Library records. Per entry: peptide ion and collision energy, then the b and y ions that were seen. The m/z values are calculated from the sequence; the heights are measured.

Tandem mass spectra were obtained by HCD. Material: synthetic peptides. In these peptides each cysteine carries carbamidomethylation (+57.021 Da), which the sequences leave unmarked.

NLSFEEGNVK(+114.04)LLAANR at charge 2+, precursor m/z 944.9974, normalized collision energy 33
175.12	25	y1
228.13	82	b2
315.17	17	b3
360.20	42	y3
431.24	71	y4
544.32	50	y5
657.40	53	y6
887.98	20	y15++
899.54	70	y7
998.61	33	y8
1169.67	100	y10
1298.72	74	y11
1427.76	46	y12
1574.83	29	y13

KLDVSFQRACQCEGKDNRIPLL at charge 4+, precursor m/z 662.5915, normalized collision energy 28
132.10	78	y1
242.19	33	b2
245.19	11	y2
342.24	78	y3
357.21	22	b3
456.28	11	b4
513.31	33	y9++
603.31	11	b10++
641.63	11	b16+++
667.34	22	b11++
702.35	22	y17+++
725.47	56	y6
731.36	22	y18+++
731.68	100	b18+++
764.38	44	y19+++
769.38	22	b19+++
802.73	67	y20+++
1025.61	22	y9

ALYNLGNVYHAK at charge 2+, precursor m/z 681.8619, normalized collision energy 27
147.11	5	y1
185.13	25	b2
218.15	11	y2
348.19	11	b3
355.21	16	y3
451.25	3	y8++
462.23	18	b4
508.27	12	y9++
518.27	19	y4
575.32	16	b5
589.80	78	y10++
617.34	7	y5
632.34	1	b6
646.34	11	y11++
731.38	11	y6
746.38	1	b7
788.40	100	y7
845.45	4	b8
901.49	33	y8
1008.51	2	b9
1015.53	42	y9
1145.57	6	b10
1178.60	27	y10
1216.61	3	b11

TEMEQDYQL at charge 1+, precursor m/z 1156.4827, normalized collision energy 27
231.10	26	b2
260.16	13	y2
362.14	31	b3
491.18	37	b4
619.24	48	b5
666.31	26	y5
734.27	100	b6
897.33	84	b7
926.39	16	y7
1025.39	46	b8